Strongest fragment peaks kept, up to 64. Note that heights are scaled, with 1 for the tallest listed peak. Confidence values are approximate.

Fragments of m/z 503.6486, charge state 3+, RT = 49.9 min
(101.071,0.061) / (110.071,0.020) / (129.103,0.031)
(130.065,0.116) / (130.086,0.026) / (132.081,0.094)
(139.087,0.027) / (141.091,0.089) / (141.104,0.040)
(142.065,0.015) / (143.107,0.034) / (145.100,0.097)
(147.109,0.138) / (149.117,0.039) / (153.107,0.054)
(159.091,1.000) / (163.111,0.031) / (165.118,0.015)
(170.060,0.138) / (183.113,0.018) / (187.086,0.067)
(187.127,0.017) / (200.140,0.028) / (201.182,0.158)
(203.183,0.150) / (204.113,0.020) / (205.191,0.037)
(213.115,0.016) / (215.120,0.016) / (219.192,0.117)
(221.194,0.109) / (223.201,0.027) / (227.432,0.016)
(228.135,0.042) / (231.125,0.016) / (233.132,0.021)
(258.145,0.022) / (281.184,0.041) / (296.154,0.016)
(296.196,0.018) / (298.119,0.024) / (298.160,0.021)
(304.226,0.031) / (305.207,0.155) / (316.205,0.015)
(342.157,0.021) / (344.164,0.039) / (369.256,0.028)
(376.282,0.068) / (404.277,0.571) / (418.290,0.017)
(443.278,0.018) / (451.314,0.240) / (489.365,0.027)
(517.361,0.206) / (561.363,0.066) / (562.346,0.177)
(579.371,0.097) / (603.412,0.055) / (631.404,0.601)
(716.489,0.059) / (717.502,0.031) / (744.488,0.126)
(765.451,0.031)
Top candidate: [iTRAQ8plex]-VLNLWQK[iTRAQ8plex], 99%
PTMs: an iTRAQ 8-plex tag on the N-terminus and an iTRAQ 8-plex tag on K7
Calculated monoisotopic mass: 1507.9336 Da
Share of listed intensity explained: 59%
Cleavages seen: 6 of 6
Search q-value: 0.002
Residues the ladder does not order: none
Ion assignments: 451.314 y1, 579.371 y2, 765.451 y3, 404.277 b1, 517.361 b2, 631.404 b3, 744.488 b4, 561.363 y2-H2O, 562.346 y2-NH3, 376.282 a1, 489.365 a2, 603.412 a3, 716.489 a4, 101.071 imm(Q), 159.091 imm(W)

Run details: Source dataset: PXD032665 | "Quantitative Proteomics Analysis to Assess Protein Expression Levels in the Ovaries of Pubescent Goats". The sample was obtained from Capra hircus. The protein sample was treated with trypsin for digestion. What were the spectra measured on? Q Exactive HF.